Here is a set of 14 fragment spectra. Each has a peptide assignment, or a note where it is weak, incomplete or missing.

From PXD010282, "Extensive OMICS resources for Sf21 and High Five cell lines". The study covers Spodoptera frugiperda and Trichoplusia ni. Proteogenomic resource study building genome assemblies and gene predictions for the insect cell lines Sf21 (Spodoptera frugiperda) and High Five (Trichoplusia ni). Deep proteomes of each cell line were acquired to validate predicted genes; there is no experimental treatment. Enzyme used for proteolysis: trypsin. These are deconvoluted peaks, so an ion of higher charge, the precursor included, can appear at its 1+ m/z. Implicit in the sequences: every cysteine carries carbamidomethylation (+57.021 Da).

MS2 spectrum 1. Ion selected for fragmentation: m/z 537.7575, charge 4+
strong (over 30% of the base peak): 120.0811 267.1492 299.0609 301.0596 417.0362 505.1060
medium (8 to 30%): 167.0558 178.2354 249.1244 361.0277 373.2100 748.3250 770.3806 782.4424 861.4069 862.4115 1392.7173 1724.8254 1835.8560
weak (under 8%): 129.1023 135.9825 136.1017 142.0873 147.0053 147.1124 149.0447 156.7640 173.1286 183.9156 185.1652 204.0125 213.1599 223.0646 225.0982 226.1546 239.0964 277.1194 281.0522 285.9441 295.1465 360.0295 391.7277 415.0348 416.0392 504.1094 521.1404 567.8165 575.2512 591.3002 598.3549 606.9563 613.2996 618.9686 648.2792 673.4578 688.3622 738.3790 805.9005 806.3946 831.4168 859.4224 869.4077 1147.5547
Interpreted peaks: 147.1124 (y1), 373.2100 (y3), 598.3549 (y5), 782.4424 (y7), 391.7277 (y7^2+), 567.8165 (y10^2+), 1392.7173 (y12), 770.3806 (y13^2+), 805.9005 (y14^2+), 1724.8254 (y15), 295.1465 (b2), 129.1023 (y1-H2O), 738.3790 (y13-CH4SO^2+), 1835.8560 (y16-H2O), 267.1492 (a2), 120.0811 (immonium F)
First choice: FFENAM(ox)EESHKPSPKPEK
Estimated probability: 99%
Molecular formula: C95H142N24O31S
Monoisotopic mass: 2146.9994 Da
Mass error: +0.7 ppm

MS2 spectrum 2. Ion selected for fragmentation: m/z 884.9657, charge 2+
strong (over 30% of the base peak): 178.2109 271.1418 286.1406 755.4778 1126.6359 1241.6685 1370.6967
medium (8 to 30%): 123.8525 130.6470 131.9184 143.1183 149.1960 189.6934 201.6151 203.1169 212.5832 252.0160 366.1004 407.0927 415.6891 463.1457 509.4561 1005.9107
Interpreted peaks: 755.4778 (y7), 1126.6359 (y11), 1241.6685 (y12), 1370.6967 (y13), 286.1406 (b3)
First choice: DLGIEDGGAWLAVSPLR
Estimated probability: 90%
Molecular formula: C79H125N21O25
Monoisotopic mass: 1767.9155 Da
Mass error: +0.7 ppm
Protein match: Transport and Golgi organization protein 2 isoform X1 (LOC113493899, A0A7E5VHD3)

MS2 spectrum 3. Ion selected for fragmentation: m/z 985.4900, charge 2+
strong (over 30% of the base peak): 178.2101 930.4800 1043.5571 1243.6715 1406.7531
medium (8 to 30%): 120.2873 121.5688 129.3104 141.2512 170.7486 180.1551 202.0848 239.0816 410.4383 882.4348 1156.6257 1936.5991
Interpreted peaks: 930.4800 (y8), 1043.5571 (y9), 1156.6257 (y10), 1243.6715 (y11), 1406.7531 (y12), 202.0848 (b2)
First choice: NSNTFYSLIQASNNQLR
Estimated probability: 90%
Molecular formula: C84H132N26O29
Monoisotopic mass: 1968.9654 Da
Mass error: +0.0 ppm
Protein match: Ecto-NOX disulfide-thiol exchanger 2-like (LOC113500355, A0A7E5W8F7)

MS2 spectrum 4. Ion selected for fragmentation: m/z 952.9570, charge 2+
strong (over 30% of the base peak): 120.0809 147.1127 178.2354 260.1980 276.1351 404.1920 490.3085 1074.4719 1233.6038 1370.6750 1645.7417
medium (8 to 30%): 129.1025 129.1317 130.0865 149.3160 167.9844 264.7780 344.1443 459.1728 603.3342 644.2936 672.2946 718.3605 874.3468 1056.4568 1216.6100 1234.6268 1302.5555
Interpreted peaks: 147.1127 (y1), 260.1980 (y2), 603.3342 (y5), 718.3605 (y6), 1233.6038 (y11), 1370.6750 (y12), 276.1351 (b2), 404.1920 (b3), 672.2946 (b5), 874.3468 (b7), 1074.4719 (b9), 1302.5555 (b11), 1645.7417 (b14), 129.1025 (y1-H2O), 130.0865 (y1-NH3), 1216.6100 (y11-NH3), 1056.4568 (b9-H2O), 644.2936 (a5), 344.1443 (internal DLD), 459.1728 (internal DLDD), 120.0809 (immonium F)
First choice: FQQMHDSTVIDLDDLK
Estimated probability: 99%
Molecular formula: C82H129N21O29S
Monoisotopic mass: 1903.8986 Da
Mass error: +0.5 ppm
Protein match: TBC1 domain family member 22B (LOC113503103, A0A7E5WIW3)

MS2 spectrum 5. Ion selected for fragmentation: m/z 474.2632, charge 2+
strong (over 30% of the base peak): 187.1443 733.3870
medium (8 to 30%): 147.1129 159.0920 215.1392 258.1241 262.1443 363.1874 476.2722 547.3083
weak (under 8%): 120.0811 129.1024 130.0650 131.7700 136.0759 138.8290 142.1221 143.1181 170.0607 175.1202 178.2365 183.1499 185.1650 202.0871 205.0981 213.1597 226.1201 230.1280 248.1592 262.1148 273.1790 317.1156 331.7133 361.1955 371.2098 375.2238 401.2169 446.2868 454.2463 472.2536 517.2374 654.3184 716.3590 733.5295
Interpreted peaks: 147.1129 (y1), 363.1874 (y3), 476.2722 (y4), 547.3083 (y5), 733.3870 (y6), 215.1392 (b2), 401.2169 (b3), 472.2536 (b4), 129.1024 (y1-H2O), 230.1280 (y4-NH3^2+), 716.3590 (y6-NH3), 454.2463 (b4-H2O), 187.1443 (a2), 258.1241 (internal WA), 371.2098 (internal IWA), 159.0920 (immonium W)
First choice: TIWAITDK
Estimated probability: 99%
Molecular formula: C44H70N10O13
Monoisotopic mass: 946.5124 Da
Mass error: -0.6 ppm

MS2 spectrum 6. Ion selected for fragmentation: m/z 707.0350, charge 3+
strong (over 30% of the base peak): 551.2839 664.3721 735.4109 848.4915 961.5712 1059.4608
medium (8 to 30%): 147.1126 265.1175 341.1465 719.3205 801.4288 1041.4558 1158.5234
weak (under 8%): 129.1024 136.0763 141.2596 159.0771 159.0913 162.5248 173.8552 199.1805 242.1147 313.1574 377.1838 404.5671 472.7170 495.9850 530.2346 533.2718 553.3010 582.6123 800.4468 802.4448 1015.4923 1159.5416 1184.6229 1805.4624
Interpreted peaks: 147.1126 (y1), 551.2839 (y5), 664.3721 (y6), 735.4109 (y7), 848.4915 (y8), 961.5712 (y9), 159.0771 (b2), 719.3205 (b7), 1059.4608 (b11), 530.2346 (b11^2+), 1158.5234 (b12), 129.1024 (y1-H2O), 533.2718 (y5-H2O), 1041.4558 (b11-H2O), 242.1147 (internal SPG), 341.1465 (internal PGGE), 553.3010 (internal PGGEVL), 136.0763 (immonium Y)
First choice: GTDKETSPGGEVLLALPSGYK
Estimated probability: 90%
Molecular formula: C93H151N23O33
Monoisotopic mass: 2118.0845 Da
Mass error: -0.6 ppm

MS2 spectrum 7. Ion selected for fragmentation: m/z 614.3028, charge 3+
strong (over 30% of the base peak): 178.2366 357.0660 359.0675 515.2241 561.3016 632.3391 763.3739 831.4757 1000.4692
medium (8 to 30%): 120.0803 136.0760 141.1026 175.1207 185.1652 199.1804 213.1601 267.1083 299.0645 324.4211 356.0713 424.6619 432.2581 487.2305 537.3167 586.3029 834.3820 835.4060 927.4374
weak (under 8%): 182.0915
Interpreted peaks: 175.1207 (y1), 432.2581 (y4), 561.3016 (y5), 632.3391 (y6), 763.3739 (y7), 213.1601 (b2), 185.1652 (a2), 136.0760 (immonium Y)
First choice: VIYGGGASEMLMAEAVSR
Estimated probability: 90%
Molecular formula: C78H129N21O26S2
Monoisotopic mass: 1839.8859 Da
Mass error: +0.4 ppm
Protein match: T-complex protein 1 subunit beta (LOC113508363, A0A7E5X1U5)

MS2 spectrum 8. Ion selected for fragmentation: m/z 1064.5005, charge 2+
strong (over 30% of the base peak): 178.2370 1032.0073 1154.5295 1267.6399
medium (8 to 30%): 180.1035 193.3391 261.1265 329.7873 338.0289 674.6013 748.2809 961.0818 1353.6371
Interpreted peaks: 1154.5295 (y10), 1267.6399 (y11), 261.1265 (b2), 748.2809 (b6)
First choice: IM(ox)NEDELLTTACEQFLGK
Estimated probability: 60%

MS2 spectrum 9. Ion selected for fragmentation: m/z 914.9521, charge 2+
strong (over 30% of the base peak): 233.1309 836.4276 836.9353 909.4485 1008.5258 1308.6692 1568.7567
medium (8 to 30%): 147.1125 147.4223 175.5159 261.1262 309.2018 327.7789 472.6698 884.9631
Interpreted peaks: 147.1125 (y1), 909.4485 (y9), 1008.5258 (y10), 1308.6692 (y13), 1568.7567 (y15), 261.1262 (b2), 233.1309 (a2)
First choice: M(ox)LPYTQAVSSTSTEGIK
Estimated probability: 90%
Molecular formula: C78H129N19O29S
Monoisotopic mass: 1827.8924 Da
Mass error: -1.5 ppm
Protein match: Mucin-5AC-like (LOC113496043, A0A7E5VRJ6)

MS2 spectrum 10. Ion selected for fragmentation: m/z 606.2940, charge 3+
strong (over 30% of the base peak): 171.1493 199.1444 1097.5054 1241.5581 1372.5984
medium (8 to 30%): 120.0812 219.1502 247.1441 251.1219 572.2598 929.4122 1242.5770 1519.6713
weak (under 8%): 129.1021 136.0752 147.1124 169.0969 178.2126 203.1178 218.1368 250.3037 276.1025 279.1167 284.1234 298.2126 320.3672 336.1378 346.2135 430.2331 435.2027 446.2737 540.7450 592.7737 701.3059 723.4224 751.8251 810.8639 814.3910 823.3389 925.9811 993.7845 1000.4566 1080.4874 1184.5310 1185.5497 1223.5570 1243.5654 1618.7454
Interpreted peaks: 147.1124 (y1), 435.2027 (y3), 572.2598 (y4), 701.3059 (y5), 814.3910 (y6), 929.4122 (y7), 1000.4566 (y8), 1097.5054 (y9), 1184.5310 (y10), 592.7737 (y10^2+), 1241.5581 (y11), 1372.5984 (y12), 1519.6713 (y13), 1618.7454 (y14), 199.1444 (b2), 298.2126 (b3), 129.1021 (y1-H2O), 1080.4874 (y9-NH3), 540.7450 (y9-NH3^2+), 1223.5570 (y11-H2O), 751.8251 (y13-NH3^2+), 171.1493 (a2), 169.0969 (internal PA), 219.1502 (internal VF-CO), 247.1441 (internal VF), 251.1219 (internal FM-CO), 276.1025 (internal MGS), 279.1167 (internal FM), 284.1234 (internal PAD), 336.1378 (internal FMG), 346.2135 (internal VVF), 120.0812 (immonium F)
First choice: VVVFMGSPADLEHCQK
Estimated probability: 99%
Molecular formula: C79H125N21O24S2
Monoisotopic mass: 1815.8648 Da
Mass error: -2.5 ppm
Protein match: Multifunctional protein ADE2 (LOC113494584, A0A7E5VKG6)

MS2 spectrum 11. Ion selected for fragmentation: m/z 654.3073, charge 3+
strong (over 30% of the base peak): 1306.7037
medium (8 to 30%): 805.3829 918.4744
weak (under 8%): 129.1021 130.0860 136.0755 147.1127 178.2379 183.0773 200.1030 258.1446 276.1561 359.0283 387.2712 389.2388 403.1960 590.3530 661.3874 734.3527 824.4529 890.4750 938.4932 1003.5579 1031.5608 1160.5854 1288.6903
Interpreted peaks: 147.1127 (y1), 590.3530 (y5), 661.3874 (y6), 824.4529 (y7), 938.4932 (y8), 200.1030 (b2), 129.1021 (y1-H2O), 130.0860 (y1-NH3), 183.0773 (b2-NH3), 136.0755 (immonium Y)
First choice: AQSFNM(ox)EQANYATQTLK
Estimated probability: 90%
Molecular formula: C83H129N23O30S
Monoisotopic mass: 1959.8996 Da
Mass error: +0.2 ppm

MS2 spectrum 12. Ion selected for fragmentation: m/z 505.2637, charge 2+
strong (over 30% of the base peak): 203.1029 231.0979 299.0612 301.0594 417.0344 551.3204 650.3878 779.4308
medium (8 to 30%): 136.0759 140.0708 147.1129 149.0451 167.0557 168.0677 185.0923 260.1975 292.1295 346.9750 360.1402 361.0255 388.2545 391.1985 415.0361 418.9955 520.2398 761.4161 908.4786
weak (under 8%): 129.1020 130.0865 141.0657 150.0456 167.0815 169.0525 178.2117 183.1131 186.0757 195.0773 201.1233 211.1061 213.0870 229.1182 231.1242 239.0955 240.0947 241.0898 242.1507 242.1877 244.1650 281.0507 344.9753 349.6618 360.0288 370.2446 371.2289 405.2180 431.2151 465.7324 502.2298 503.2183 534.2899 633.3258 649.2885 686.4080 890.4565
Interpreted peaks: 147.1129 (y1), 260.1975 (y2), 388.2545 (y3), 551.3204 (y4), 650.3878 (y5), 779.4308 (y6), 908.4786 (y7), 231.0979 (b2), 360.1402 (b3), 129.1020 (y1-H2O), 130.0865 (y1-NH3), 242.1877 (y2-H2O), 370.2446 (y3-H2O), 371.2289 (y3-NH3), 534.2899 (y4-NH3), 761.4161 (y6-H2O), 890.4565 (y7-H2O), 213.0870 (b2-H2O), 203.1029 (a2), 201.1233 (internal EV-CO), 211.1061 (internal EV-H2O), 229.1182 (internal EV), 242.1507 (internal QL), 292.1295 (internal YQ), 391.1985 (internal VYQ), 520.2398 (internal EVYQ), 136.0759 (immonium Y)
First choice: TEEVYQLK
Estimated probability: 99%
Molecular formula: C45H72N10O16
Monoisotopic mass: 1008.5128 Da
Mass error: +0.1 ppm
Protein match: Proliferation-associated protein 2G4 (LOC113500761, A0A7E5W9Y2)

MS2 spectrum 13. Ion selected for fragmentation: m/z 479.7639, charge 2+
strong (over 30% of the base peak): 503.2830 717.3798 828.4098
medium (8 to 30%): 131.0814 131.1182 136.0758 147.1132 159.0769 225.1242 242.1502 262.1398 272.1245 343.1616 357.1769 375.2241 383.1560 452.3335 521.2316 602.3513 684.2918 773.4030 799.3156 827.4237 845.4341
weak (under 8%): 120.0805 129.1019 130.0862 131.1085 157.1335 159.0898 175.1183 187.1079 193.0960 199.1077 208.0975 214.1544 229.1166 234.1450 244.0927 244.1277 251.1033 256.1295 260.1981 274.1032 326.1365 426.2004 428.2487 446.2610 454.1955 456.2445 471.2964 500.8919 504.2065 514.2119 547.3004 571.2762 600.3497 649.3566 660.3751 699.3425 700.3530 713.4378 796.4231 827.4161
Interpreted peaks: 147.1132 (y1), 262.1398 (y2), 375.2241 (y3), 446.2610 (y4), 503.2830 (y5), 602.3513 (y6), 717.3798 (y7), 845.4341 (y8), 242.1502 (b2), 357.1769 (b3), 456.2445 (b4), 129.1019 (y1-H2O), 130.0862 (y1-NH3), 244.1277 (y2-H2O), 428.2487 (y4-H2O), 700.3530 (y7-NH3), 827.4237 (y8-H2O), 828.4098 (y8-NH3), 225.1242 (b2-NH3), 214.1544 (a2), 229.1166 (internal LD), 244.0927 (internal QD), 272.1245 (internal DVG), 343.1616 (internal QDV)
First choice: LQDVGALDK
Estimated probability: 99%
Molecular formula: C41H71N11O15
Monoisotopic mass: 957.5131 Da
Mass error: +0.1 ppm

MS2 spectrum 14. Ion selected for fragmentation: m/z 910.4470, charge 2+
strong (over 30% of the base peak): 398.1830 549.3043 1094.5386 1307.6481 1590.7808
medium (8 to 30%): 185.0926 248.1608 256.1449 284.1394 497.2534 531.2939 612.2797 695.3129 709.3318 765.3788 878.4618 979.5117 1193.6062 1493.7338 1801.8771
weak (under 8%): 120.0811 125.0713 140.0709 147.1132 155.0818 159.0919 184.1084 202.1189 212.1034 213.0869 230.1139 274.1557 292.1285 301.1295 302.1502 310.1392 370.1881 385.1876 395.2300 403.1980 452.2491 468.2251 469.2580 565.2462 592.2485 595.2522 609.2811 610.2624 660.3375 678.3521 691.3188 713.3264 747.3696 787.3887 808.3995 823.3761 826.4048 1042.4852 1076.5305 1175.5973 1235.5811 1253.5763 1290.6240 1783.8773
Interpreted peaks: 147.1132 (y1), 248.1608 (y2), 395.2300 (y3), 452.2491 (y4), 549.3043 (y5), 678.3521 (y6), 765.3788 (y7), 878.4618 (y8), 979.5117 (y9), 1094.5386 (y10), 1193.6062 (y11), 1307.6481 (y12), 1493.7338 (y13), 747.3696 (y13^2+), 1590.7808 (y14), 230.1139 (b2), 531.2939 (y5-H2O), 660.3375 (y6-H2O), 1076.5305 (y10-H2O), 1175.5973 (y11-H2O), 1290.6240 (y12-NH3), 787.3887 (y14-NH3^2+), 212.1034 (b2-H2O), 213.0869 (b2-NH3), 310.1392 (b3-NH3), 609.2811 (b5-H2O), 610.2624 (b5-NH3), 709.3318 (b6-NH3), 823.3761 (b7-H2O), 1253.5763 (b11-H2O), 202.1189 (a2), 155.0818 (internal PG), 256.1449 (internal PW-CO), 284.1394 (internal PW), 301.1295 (internal WN), 302.1502 (internal PGF), 385.1876 (internal TPW), 398.1830 (internal PWN), 403.1980 (internal PGFT), 497.2534 (internal PWNV), 612.2797 (internal PWNVD), 713.3264 (internal PWNVDT), 120.0811 (immonium F), 159.0919 (immonium W)
First choice: QTPWNVDTISEPGFTK
Estimated probability: 99%
Molecular formula: C82H122N20O27
Monoisotopic mass: 1818.8788 Da
Mass error: +0.3 ppm